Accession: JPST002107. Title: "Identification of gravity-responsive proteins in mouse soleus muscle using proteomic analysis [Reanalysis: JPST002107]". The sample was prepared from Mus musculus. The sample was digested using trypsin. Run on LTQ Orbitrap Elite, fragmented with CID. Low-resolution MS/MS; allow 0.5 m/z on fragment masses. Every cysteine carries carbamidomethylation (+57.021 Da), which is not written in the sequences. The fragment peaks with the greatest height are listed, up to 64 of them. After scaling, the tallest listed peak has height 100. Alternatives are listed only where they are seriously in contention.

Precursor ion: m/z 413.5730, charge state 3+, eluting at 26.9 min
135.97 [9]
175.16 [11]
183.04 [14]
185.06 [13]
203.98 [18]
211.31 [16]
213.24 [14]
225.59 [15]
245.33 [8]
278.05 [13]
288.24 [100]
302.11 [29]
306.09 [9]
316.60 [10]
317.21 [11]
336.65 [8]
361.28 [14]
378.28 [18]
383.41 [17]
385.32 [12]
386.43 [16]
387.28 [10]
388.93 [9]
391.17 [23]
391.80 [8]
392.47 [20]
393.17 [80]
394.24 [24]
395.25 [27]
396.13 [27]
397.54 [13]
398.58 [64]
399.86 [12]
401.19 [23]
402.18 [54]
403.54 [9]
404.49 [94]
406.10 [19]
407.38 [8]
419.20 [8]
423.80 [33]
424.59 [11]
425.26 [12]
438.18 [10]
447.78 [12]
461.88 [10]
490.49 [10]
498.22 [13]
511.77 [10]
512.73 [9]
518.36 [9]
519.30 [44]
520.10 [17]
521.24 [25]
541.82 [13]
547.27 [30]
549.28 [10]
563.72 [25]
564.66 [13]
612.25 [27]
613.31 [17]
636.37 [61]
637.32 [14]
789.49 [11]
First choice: no confident match
Observed mass: 1237.697 Da